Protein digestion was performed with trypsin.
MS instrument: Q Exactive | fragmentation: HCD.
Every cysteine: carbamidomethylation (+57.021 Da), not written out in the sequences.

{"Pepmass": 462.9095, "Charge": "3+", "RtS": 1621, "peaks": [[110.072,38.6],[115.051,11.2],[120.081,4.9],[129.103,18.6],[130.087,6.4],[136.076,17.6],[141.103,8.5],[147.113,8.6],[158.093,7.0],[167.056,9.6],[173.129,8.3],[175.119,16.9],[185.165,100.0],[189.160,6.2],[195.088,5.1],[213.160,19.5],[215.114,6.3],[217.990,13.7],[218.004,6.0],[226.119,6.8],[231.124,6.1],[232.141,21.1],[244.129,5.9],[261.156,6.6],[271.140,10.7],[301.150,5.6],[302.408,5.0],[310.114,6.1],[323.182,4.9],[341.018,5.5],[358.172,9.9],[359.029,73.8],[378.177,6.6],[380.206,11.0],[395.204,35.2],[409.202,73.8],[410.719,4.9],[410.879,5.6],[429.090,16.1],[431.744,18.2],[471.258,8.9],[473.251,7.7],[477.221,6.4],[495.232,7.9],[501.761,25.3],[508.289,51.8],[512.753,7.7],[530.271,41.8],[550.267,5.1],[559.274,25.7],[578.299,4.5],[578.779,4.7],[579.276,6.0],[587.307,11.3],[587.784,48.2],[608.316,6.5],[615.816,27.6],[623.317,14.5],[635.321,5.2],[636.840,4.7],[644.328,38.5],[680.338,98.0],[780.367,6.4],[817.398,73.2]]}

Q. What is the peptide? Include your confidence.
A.
- VLDK(gg)HGDIYGR - confident, 99%

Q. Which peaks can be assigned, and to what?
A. 185.165 = a2 | 680.338 = y6 | 409.202 = y7^2 | 817.398 = y7 | 508.289 = y4 | 587.784 = y9^2 | 530.271 = y8^2 | 110.072 = Imm-H | 644.328 = y10^2 | 395.204 = y3 | 232.141 = y2 | 213.160 = b2 | 136.076 = Imm-Y | 175.119 = y1 | 623.317 = y5 | 380.206 = int K(gg)H | 358.172 = int DK(gg) | 471.258 = int LDK(gg) | 495.232 = int DK(gg)H | 158.093 = y1-NH3 | 378.177 = y3-NH3 | 608.316 = int LDK(gg)H | 215.114 = y2-NH3 | 310.114 = int HGD | 579.276 = y9-NH3^2 | 635.321 = y10-H2O^2 | 195.088 = int HG | 578.779 = y9-H2O^2 | 578.299 = b9^2